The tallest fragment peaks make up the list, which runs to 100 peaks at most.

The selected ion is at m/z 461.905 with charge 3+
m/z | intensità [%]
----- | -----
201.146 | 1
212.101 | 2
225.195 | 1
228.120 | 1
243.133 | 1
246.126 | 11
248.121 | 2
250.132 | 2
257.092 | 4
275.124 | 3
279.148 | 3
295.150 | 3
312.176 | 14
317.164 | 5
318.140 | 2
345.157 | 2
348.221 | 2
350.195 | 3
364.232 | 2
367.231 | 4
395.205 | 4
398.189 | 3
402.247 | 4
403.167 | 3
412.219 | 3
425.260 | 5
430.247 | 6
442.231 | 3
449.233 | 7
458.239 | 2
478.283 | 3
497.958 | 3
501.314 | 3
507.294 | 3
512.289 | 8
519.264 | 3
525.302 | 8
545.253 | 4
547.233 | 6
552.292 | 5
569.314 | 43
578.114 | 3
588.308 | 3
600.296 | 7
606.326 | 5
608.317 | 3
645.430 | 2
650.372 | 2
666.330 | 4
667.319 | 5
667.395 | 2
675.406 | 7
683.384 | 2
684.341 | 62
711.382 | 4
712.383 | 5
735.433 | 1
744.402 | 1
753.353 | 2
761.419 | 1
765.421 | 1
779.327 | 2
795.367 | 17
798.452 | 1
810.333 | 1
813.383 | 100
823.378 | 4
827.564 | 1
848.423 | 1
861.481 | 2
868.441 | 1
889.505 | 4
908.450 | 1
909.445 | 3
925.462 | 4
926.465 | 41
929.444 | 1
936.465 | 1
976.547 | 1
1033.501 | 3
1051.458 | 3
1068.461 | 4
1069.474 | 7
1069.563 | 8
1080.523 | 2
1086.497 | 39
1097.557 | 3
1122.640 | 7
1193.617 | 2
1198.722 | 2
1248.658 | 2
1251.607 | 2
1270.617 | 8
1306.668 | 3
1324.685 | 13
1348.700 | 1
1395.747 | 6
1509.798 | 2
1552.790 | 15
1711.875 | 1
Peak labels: 243.133 (internal IE); 295.150 (y2-17); 312.176 (y2); 345.157 (internal ALC(+57.02)); 395.205 (internal GSIH); 398.189 (y7-18^2); 425.260 (y3); 430.247 (a4); 458.239 (b4); 512.289 (y4); 552.292 (y5-17); 569.314 (y5); 600.296 (y10^2); 666.330 (y6-18); 667.319 (y6-17); 684.341 (y6); 795.367 (y7-18); 813.383 (y7); 908.450 (y8-18); 909.445 (y8-17); 926.465 (y8); 1069.474 (y9-17); 1086.497 (y9); 1270.617 (y11)
Top hit: IALC(+57.02)IEDGSIHR - 0.99
Modifications: carbamidomethylation on C4
Cleavages seen: 10 of 11
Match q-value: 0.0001
Source protein: Succinate dehydrogenase [ubiquinone] flavoprotein subunit, mitochondrial (Sdha, Q8K2B3)
Position in protein: 235-246
Order not fixed by the main ion series: H11-R12

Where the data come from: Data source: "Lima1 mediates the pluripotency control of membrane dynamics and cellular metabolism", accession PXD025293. The sample originates from Mus musculus. The study examines the role of Lima1 in mouse embryos and pluripotent stem cells, including its control by the naive pluripotency circuit and its function in membrane blebbing and mitochondrial energetics. This proteomics dataset identifies potential Lima1 interactors by proximity-dependent biotinylation followed by enrichment of biotinylated peptides. Sample conditions: treatment: proximity-dependent biotinylation of Lima1 interactors; extract: anti-biotin antibody enrichment of biotinylated peptides. Protease: trypsin. Instrument = timsTOF Pro. Where isotope peaks gave a fragment's charge, it was converted to its singly charged m/z.